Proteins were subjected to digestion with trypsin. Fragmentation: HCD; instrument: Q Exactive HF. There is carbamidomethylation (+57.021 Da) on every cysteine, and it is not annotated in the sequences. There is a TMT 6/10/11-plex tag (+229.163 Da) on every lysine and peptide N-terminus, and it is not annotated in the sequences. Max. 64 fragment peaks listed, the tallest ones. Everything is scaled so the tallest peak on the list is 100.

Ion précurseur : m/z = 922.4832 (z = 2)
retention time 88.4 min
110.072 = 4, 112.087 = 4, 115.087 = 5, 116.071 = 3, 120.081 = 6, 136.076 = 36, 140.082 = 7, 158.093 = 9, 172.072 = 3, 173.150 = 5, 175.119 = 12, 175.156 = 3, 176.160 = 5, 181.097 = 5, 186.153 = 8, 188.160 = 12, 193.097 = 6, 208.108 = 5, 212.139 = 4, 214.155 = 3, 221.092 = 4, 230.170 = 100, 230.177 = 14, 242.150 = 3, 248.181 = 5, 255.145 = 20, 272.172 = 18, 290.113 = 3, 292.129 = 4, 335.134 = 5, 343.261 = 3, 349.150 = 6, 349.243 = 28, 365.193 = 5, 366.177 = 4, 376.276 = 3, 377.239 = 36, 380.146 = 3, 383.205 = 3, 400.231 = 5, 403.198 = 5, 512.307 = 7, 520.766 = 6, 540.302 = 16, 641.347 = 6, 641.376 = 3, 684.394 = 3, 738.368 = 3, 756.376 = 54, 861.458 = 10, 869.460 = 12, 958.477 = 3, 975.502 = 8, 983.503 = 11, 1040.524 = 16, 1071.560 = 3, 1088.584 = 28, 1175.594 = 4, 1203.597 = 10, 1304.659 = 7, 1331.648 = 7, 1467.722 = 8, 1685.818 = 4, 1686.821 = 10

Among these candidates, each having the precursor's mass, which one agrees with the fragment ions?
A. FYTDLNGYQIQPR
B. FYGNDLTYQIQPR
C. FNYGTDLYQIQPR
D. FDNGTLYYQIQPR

Answer: A (FYTDLNGYQIQPR).

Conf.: 99%
Annotated peaks:
112.087  immonium R-NH3
120.081  immonium F
136.076  immonium Y
158.093  y1-NH3
172.072  int. NG
175.119  y1
193.097  int. GY-CO
214.155  int. QI-CO
221.092  int. GY
230.170  whole tag
242.150  int. QI
255.145  y2-NH3
272.172  y2
292.129  int. YQ
335.134  int. NGY
349.150  int. GYQ
349.243  a1
377.239  b1
380.146  int. YTD
383.205  y3-NH3
400.231  y3
512.307  a2
540.302  b2
641.347  b3
641.376  y5
738.368  b4-H2O
756.376  b4
861.458  y7
869.460  b5
958.477  y8-NH3
975.502  y8
983.503  b6
1040.524  b7
1071.560  y9-NH3
1088.584  y9
1175.594  a8
1203.597  b8
1304.659  y11
1331.648  b9
1467.722  y12